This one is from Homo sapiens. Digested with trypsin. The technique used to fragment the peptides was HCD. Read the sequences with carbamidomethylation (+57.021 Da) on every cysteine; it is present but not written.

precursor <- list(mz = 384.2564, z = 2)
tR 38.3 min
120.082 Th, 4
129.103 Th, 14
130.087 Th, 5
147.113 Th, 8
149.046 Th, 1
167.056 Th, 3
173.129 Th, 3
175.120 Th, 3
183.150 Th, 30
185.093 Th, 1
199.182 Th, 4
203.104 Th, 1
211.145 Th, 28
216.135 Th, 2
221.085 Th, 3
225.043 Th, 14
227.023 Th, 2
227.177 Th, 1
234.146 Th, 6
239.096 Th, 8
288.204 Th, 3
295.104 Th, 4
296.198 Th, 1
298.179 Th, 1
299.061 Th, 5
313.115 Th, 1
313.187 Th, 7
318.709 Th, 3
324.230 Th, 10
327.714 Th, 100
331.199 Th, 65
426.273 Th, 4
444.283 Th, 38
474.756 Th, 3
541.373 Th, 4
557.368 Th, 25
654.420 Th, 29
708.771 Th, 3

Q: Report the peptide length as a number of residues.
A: Number of residues: 7.

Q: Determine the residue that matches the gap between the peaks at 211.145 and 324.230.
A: The gap equals 113.085 and corresponds to leucine or isoleucine (L/I), which has a residue mass of 113.084.

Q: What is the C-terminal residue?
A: K (lysine).

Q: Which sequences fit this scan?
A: {"LPILPSK": "probable", "LPLLPSK": "unlikely"}
The I/L forms fit the peaks equally well.

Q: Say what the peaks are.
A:
- 129.103: y1-H2O
- 130.087: y1-NH3
- 147.113: y1
- 183.150: a2
- 185.093: int PS
- 199.182: int IL-CO
- 211.145: b2
- 216.135: y2-H2O
- 227.177: int IL
- 234.146: y2
- 298.179: int LPS
- 313.187: y3-H2O
- 318.709: y6-H2O(2+)
- 324.230: b3
- 327.714: y6(2+)
- 331.199: y3
- 426.273: y4-H2O
- 444.283: y4
- 557.368: y5
- 654.420: y6

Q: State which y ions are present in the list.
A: y1, y2, y3, y4, y5 and y6.

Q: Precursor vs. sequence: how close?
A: The mass error is +3.9 ppm, as the calculated m/z is 384.2549.

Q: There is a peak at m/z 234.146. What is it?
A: That peak, m/z 234.146, is y2: the last 2 residues (SK), charge 1+.